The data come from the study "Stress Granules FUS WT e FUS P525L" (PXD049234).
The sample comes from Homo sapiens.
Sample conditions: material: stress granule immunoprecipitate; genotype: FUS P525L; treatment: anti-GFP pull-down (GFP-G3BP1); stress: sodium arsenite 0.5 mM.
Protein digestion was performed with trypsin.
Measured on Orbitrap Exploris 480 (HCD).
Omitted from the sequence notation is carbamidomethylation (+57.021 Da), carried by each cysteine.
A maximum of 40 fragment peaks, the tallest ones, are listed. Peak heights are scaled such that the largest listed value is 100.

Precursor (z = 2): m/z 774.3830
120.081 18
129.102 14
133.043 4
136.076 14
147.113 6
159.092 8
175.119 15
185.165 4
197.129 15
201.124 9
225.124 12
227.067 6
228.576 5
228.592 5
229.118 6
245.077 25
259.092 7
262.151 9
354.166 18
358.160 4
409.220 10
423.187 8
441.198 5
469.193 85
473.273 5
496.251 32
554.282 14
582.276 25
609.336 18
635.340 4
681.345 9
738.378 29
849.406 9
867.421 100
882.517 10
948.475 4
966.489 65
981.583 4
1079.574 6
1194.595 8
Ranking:
1) [-17.0265]-QLEDLVEELSFSR (confidence 0.99)
Calculated mass: 1546.7515 Da
Precursor error: -0.0 ppm
Share of listed intensity explained: 86%
Cleavages seen: 11 of 12
From protein: A-kinase anchor protein 9 (AKAP9, Q99996)
Residues whose order the peaks leave open: Q1-L2
Peak annotations:
120.081 18 immonium F
129.102 14 unknown
133.043 4 unknown
136.076 14 unknown
147.113 6 unknown
159.092 8 unknown
175.119 15 y1
185.165 4 unknown
197.129 15 a2
201.124 9 LS internal
225.124 12 b2
227.067 6 ED-18 internal
228.576 5 unknown
228.592 5 unknown
229.118 6 DL internal
245.077 25 ED internal
259.092 7 EE internal
262.151 9 y2
354.166 18 b3
358.160 4 LED internal
409.220 10 y3
423.187 8 unknown
441.198 5 a4
469.193 85 b4
473.273 5 unknown
496.251 32 y4
554.282 14 a5
582.276 25 b5
609.336 18 y5
635.340 4 unknown
681.345 9 b6
738.378 29 y6
849.406 9 y7-18
867.421 100 y7
882.517 10 unknown
948.475 4 y8-18
966.489 65 y8
981.583 4 unknown
1079.574 6 y9
1194.595 8 y10